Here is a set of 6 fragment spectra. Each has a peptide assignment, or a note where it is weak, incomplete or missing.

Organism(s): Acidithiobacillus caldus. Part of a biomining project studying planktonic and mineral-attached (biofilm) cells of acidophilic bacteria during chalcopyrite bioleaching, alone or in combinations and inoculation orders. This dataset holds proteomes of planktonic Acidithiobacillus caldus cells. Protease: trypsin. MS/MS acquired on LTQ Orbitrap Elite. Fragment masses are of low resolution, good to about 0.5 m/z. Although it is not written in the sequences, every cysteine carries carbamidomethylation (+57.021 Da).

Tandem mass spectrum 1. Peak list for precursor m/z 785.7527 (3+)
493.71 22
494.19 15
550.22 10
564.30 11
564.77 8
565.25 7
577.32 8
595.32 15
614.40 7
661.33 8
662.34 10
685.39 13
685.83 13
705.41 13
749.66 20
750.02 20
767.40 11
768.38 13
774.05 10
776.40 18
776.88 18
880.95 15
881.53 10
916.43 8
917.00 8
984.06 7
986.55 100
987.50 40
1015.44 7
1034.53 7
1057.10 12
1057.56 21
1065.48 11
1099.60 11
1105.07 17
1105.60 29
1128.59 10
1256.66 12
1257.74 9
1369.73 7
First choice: ELPIAADFSALQLPLDSGQEIK [very likely]
Elemental formula: C106H171N25O35 | Residues the ladder does not order: E1-L2, P3-A6, D7-F8, S9-A10, P14-L15, S17-Q19, E20-K22
Fragment matches:
y6	661.33
y7	776.40
y9	986.55
y9++	493.71
y10	1099.60
y10++	550.22
y11++	614.40
y14++	750.02
y16++	880.95
y20++	1057.10
b6	595.32
b10	1015.44
b11	1128.59
b11++	564.77
b12	1256.66
b13	1369.73
b13++	685.39
b19++	984.06
b6-H2O	577.32
y17++ or a9	916.43
y9 M+1	987.50
b12 M+1	1257.74

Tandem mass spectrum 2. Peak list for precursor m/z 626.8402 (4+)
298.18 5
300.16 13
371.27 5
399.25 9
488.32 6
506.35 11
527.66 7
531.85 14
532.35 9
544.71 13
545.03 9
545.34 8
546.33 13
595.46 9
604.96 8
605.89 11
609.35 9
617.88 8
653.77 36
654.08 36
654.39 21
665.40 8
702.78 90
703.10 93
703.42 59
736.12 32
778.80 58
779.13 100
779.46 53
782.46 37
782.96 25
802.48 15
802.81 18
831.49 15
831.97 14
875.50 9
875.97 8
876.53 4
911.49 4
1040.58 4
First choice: VAEVFGAQELERLPGQQAIGHVR [very likely]
Elemental formula: C110H178N34O33 | Residues the ladder does not order: G6-Q8, E9-R12, P14-R23
Fragment matches:
y10++	531.85
y18+++	653.77
y19+++	703.10
y20+++	736.12
y21+++	779.13
y22+++	802.81
b3	300.16
b4	399.25
b5	546.33
b8	802.48
b12++	665.40
a4	371.27

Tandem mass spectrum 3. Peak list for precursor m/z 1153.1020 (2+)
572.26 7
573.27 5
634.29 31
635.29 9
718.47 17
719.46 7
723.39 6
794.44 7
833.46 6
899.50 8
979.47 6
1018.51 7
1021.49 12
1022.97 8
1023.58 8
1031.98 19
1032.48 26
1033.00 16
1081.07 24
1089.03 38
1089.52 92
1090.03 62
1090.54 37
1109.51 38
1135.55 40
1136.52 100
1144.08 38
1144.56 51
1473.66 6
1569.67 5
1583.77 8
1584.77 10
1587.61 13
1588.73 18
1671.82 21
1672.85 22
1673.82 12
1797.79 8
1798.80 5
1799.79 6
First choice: ARPGHDYVVTGYRDHIHAIK [toss-up]
Fragment matches:
y6	718.47
y7	833.46
y14	1671.82
b6	634.29
b14	1587.61
b14++	794.44
b18++	1023.58
b11-NH3	1136.52
b14-H2O	1569.67
b11-H2O or y9-NH3	1135.55
prec-H2O++	1144.08
b6 M+1	635.29
y6 M+1	719.46
y14 M+1	1672.85

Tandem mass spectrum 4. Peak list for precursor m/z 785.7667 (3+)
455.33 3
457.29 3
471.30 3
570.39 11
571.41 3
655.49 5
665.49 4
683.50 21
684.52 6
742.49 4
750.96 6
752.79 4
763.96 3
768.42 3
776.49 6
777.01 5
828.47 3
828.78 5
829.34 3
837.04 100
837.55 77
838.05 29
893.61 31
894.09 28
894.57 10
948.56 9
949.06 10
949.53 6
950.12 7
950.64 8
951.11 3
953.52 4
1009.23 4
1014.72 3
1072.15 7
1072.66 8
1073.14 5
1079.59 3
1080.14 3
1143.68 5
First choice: VLDELLPPADILPGRLHEAMR [very likely]
Elemental formula: C105H175N29O30S | Residues the ladder does not order: V1-L2, P7-A9, D10-R21
Fragment matches:
y15++	837.04
y16++	893.61
y18++	1014.72
y19++	1072.15
b4	457.29
b5	570.39
b6	683.50
b9	948.56
b6-H2O	665.49
b5 M+1	571.41
b6 M+1	684.52

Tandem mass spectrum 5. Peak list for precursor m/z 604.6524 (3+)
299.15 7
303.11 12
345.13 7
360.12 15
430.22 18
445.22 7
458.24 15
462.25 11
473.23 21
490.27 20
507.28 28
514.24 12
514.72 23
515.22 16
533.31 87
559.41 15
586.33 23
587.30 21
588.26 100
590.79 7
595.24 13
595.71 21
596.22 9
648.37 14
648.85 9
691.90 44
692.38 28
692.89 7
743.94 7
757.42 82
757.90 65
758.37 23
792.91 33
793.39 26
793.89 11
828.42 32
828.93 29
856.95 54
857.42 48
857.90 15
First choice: VGAAMSDLLTGHGSLVQR [near certain]
Elemental formula: C76H130N24O25S | Residues the ladder does not order: L8-S14, L15-V16, Q17-R18
Fragment matches:
y2	303.11
y4	515.22
y11++	590.79
y12++	648.37
y13++	691.90
y14++	757.42
y15++	792.91
y16++	828.42
y17++	856.95
b4	299.15
b5	430.22

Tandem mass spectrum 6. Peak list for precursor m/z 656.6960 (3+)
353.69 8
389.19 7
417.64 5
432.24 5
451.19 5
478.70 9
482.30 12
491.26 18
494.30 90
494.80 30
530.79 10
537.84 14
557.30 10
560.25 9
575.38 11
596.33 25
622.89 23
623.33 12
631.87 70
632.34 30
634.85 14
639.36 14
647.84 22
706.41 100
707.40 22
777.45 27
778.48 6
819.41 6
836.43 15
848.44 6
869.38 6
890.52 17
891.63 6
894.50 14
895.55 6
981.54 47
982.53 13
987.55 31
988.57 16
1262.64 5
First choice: LLHMSALGASPIAPSAYLR [very likely]
Elemental formula: C89H146N24O24S | Residues the ladder does not order: L1-A9, P14-A16, Y17-R19
Fragment matches:
y3	451.19
y6	706.41
y6++	353.69
y7	777.45
y7++	389.19
y8	890.52
y9	987.55
y9++	494.30
y10++	537.84
b9	894.50
b10	981.54
b10++	491.26
b12++	596.33
b13	1262.64
b13++	631.87
b10-H2O++	482.30
b11-H2O++	530.79
b13-H2O++	622.89
y6 M+1	707.40
y7 M+1	778.48
y8 M+1	891.63
b9 M+1	895.55
b10 M+1	982.53
y9 M+1	988.57